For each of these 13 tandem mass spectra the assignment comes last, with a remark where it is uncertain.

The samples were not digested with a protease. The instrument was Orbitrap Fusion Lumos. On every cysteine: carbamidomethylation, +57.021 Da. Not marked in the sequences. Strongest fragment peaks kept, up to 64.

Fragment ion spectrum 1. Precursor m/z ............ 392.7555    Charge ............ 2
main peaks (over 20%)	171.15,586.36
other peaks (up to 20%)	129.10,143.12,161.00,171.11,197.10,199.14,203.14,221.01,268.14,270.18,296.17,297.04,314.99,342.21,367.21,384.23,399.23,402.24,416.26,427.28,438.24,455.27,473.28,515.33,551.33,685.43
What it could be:
#1 VVAVGRAL	probable, 95%
Precursor error: -0.3 ppm; Explained intensity: 86%; Cleavages seen: 5 of 7; Measured neutral mass: 783.496 Da
Peak identities:
mz,ion
203.14,y2
416.26,y4
515.33,y5
586.36,y6
685.43,y7
199.14,b2
270.18,b3
342.21,y3-NH3
399.23,y4-NH3
171.15,a2
143.12,VA-CO internal
171.11,VA internal
384.23,AVGR internal

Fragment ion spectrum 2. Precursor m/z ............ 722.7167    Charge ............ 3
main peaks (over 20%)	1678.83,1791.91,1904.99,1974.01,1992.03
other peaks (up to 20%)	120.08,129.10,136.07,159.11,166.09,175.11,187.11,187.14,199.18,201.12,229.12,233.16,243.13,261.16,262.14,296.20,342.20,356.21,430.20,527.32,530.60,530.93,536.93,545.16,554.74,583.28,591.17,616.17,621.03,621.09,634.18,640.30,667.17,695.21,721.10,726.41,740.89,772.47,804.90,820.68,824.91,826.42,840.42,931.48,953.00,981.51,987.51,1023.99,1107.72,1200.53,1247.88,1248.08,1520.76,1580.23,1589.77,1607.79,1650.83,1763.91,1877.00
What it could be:
#1 VPDRDPASPLRMANSALISVG	probable, 90%
Precursor error: +0.9 ppm; Explained intensity: 81%; Cleavages seen: 7 of 20; Measured neutral mass: 2165.128 Da
Peak identities:
mz,ion
175.11,y2
262.14,y3
583.28,b5
1520.76,b14
1607.79,b15
1678.83,b16
1791.91,b17
1904.99,b18
953.00,b18^2
1992.03,b19
1589.77,b15-H2O
1974.01,b19-H2O
987.51,b19-H2O^2
1650.83,a16
1763.91,a17
1877.00,a18
159.11,SV-CO internal
187.11,SV internal
201.12,IS internal

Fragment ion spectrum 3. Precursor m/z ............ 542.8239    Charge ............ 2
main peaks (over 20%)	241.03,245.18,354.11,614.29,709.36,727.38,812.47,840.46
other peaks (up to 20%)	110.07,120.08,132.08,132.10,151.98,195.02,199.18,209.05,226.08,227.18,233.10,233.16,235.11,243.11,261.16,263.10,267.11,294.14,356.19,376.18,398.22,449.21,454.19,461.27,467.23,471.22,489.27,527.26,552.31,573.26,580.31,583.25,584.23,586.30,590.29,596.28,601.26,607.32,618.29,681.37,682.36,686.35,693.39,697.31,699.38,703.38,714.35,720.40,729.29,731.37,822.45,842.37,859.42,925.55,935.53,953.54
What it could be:
#1 FLHESLILL	probable, 90%
Precursor error: +0.4 ppm; Explained intensity: 64%; Cleavages seen: 7 of 8; Measured neutral mass: 1083.633 Da
Peak identities:
mz,ion
132.10,y1
245.18,y2
261.16,b2
398.22,b3
527.26,b4
614.29,b5
727.38,b6
840.46,b7
953.54,b8
227.18,y2-H2O
596.28,b5-H2O
709.36,b6-H2O
822.45,b7-H2O
935.53,b8-H2O
233.16,a2
586.30,a5
699.38,a6
812.47,a7
925.55,a8
267.11,HE internal
110.07,Imm-H
120.08,Imm-F

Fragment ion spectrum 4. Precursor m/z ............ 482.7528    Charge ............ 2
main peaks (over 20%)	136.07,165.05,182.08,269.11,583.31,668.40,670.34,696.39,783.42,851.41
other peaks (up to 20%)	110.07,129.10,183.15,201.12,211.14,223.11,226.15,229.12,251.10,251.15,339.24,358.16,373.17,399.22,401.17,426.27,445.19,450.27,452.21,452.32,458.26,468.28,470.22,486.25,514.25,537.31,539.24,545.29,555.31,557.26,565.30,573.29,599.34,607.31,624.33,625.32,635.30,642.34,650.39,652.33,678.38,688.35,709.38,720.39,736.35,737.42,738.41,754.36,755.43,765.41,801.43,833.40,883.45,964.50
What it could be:
#1 LPKEDISY	secure, 98%
Precursor error: -0.3 ppm; Explained intensity: 80%; Cleavages seen: 7 of 7; Measured neutral mass: 963.491 Da
Peak identities:
mz,ion
182.08,y1
269.11,y2
754.36,y6
851.41,y7
211.14,b2
339.24,b3
468.28,b4
583.31,b5
696.39,b6
783.42,b7
251.10,y2-H2O
736.35,y6-H2O
833.40,y7-H2O
450.27,b4-H2O
565.30,b5-H2O
678.38,b6-H2O
765.41,b7-H2O
183.15,a2
555.31,a5
668.40,a6
755.43,a7
964.50,parent
201.12,IS internal
226.15,PK internal
229.12,DI internal
358.16,EDI internal
373.17,KED internal
445.19,EDIS internal
470.22,PKED internal
486.25,KEDI internal
670.34,PKEDIS internal
136.07,Imm-Y

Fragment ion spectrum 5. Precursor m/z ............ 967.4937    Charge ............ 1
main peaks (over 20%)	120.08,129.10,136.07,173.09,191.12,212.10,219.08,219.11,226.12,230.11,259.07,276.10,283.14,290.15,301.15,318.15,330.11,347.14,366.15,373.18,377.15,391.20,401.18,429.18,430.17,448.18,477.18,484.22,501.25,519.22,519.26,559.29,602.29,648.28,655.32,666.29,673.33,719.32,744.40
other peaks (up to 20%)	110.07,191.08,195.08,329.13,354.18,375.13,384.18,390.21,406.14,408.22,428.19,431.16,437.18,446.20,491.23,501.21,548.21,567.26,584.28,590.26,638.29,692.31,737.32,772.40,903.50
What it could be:
#1 FAATQM(+15.99)AVL	probable, 95%
Precursor error: +2.0 ppm; Explained intensity: 47%; Cleavages seen: 6 of 8; Measured neutral mass: 966.486 Da
Peak identities:
mz,ion
219.11,b2
290.15,b3
391.20,b4
519.26,b5
666.29,b6
737.32,b7
373.18,b4-H2O
501.25,b5-H2O
602.29,b6-CH4SO
648.28,b6-H2O
673.33,b7-CH4SO
719.32,b7-H2O
772.40,b8-CH4SO
191.12,a2
903.50,parent-CH4SO
283.14,ATQ-H2O internal
301.15,ATQ internal
318.15,M(+15.99)AV internal
347.14,QM(+15.99)A internal
377.15,TQM(+15.99) internal
446.20,QM(+15.99)AV internal
448.18,ATQM(+15.99) internal
120.08,Imm-F

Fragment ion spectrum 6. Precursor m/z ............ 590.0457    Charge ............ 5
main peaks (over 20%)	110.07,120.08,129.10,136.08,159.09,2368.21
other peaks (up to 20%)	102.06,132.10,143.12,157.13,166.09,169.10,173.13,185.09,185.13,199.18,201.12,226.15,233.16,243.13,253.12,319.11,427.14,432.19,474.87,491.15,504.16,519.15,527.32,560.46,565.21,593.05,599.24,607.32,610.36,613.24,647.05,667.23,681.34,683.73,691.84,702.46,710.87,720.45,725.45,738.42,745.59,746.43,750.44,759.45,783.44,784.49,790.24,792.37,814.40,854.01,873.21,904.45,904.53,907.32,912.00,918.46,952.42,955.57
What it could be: no reliable match
Measured neutral mass: 2945.192 Da

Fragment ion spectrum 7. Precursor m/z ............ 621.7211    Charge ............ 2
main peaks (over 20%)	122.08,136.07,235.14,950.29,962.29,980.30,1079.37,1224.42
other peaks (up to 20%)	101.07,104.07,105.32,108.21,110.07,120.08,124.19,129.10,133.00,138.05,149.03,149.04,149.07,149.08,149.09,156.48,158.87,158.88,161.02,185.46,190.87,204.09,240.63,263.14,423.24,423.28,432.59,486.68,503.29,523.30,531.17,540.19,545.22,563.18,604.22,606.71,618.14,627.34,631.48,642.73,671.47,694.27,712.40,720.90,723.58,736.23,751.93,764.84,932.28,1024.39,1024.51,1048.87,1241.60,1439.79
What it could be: unassigned
Measured neutral mass: 1241.428 Da

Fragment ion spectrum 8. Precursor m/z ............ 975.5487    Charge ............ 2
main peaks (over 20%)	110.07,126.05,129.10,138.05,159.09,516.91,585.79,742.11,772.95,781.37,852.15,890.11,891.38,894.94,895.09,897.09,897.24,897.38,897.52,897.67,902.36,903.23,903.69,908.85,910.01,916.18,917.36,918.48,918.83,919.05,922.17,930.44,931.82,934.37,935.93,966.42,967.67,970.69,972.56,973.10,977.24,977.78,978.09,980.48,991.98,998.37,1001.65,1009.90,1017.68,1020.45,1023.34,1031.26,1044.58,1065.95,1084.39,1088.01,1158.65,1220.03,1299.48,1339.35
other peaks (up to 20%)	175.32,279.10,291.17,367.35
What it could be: unknown
Measured neutral mass: 1949.083 Da

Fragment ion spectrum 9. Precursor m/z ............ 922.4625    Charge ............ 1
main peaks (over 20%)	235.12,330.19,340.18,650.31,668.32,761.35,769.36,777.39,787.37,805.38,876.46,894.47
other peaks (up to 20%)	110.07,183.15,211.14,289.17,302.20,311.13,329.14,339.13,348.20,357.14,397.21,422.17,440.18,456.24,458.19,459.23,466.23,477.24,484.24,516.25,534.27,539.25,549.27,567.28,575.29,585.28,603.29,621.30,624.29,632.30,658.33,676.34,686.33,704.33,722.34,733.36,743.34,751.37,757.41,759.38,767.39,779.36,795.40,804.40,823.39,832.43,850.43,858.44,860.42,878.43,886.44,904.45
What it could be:
#1 LPNNSPPSP	probable, 85%
#2 VTECLTTV	outside chance, 5%
Another sequence also explains some of the peaks.
Precursor error: -0.4 ppm; Explained intensity: 8%; Cleavages seen: 3 of 8; Measured neutral mass: 921.455 Da
Peak identities (first sequence):
mz,ion
397.21,y4
484.24,y5
211.14,b2
466.23,y5-H2O
183.15,a2
904.45,parent-H2O

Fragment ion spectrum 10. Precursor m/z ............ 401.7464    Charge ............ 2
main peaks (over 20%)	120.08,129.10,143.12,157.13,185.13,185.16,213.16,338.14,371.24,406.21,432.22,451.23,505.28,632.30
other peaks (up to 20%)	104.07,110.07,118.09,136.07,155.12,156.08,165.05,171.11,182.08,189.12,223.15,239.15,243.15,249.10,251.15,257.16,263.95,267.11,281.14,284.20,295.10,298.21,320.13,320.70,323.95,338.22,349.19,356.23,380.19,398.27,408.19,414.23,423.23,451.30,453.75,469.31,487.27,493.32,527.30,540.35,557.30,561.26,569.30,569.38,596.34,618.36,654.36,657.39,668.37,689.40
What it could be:
#1 IALVGKAM	uncertain, 60%
#2 LALCKVV	outside chance, 35%
Another sequence also explains some of the peaks.
Measured neutral mass: 801.478 Da
Peak identities (first sequence):
mz,ion
349.19,y3
406.21,y4
505.28,y5
618.36,y6
689.40,y7
185.13,b2
298.21,b3
157.13,a2

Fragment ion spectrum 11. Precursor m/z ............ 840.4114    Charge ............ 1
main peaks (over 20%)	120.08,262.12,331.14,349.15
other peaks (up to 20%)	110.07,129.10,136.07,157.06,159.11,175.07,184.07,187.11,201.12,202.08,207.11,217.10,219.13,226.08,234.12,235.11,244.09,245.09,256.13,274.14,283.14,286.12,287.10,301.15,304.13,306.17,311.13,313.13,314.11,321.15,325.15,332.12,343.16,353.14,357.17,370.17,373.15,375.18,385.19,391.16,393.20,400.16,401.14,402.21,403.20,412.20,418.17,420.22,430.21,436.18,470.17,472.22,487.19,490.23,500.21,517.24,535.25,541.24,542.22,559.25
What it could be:
#1 FNSVSSSL	probable, 95%
Precursor error: +1.9 ppm; Explained intensity: 39%; Cleavages seen: 5 of 7; Measured neutral mass: 839.404 Da
Peak identities:
mz,ion
219.13,y2
306.17,y3
393.20,y4
262.12,b2
349.15,b3
535.25,b5
201.12,y2-H2O
375.18,y4-H2O
430.21,b4-H2O
517.24,b5-H2O
234.12,a2
321.15,a3
256.13,SVS-H2O internal
274.14,SVS internal
283.14,NSV-H2O internal
301.15,NSV internal
120.08,Imm-F

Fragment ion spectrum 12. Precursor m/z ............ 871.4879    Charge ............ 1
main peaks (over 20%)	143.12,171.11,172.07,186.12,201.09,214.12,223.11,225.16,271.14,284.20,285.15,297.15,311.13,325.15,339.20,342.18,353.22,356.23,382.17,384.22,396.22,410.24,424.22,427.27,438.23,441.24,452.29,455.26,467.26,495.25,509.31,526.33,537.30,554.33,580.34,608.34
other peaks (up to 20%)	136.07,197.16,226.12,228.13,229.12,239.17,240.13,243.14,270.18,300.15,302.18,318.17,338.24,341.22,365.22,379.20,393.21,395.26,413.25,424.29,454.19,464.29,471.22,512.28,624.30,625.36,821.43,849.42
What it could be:
#1 GNVLAVALD	uncertain, 55%
#2 GLLGNVAEV	outside chance, 35%
Another sequence also explains some of the peaks.
Measured neutral mass: 870.481 Da
Peak identities (first sequence):
mz,ion
318.17,y3
172.07,b2
271.14,b3
384.22,b4
455.26,b5
554.33,b6
625.36,b7
229.12,y2-H2O
300.15,y3-H2O
438.23,b5-NH3
537.30,b6-NH3
608.34,b7-NH3
243.14,a3
356.23,a4
427.27,a5
526.33,a6
284.20,VLA internal

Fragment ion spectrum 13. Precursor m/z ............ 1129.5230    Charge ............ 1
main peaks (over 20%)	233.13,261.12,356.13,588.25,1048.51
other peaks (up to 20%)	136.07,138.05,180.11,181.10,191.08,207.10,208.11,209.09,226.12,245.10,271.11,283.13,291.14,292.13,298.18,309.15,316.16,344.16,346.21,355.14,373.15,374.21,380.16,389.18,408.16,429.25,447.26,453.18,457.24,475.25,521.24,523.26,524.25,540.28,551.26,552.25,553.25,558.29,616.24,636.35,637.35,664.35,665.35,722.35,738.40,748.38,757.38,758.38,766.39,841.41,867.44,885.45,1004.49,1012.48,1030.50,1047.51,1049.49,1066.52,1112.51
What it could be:
#1 QPM(+15.99)PYLTTY	probable, 90%
Precursor error: -0.4 ppm; Explained intensity: 9%; Cleavages seen: 3 of 8; Measured neutral mass: 1128.516 Da
Peak identities:
mz,ion
283.13,y2
757.38,y6
226.12,b2
373.15,b3
309.15,b3-CH4SO
453.18,b4-NH3
616.24,b5-NH3
1112.51,parent-NH3
136.07,Imm-Y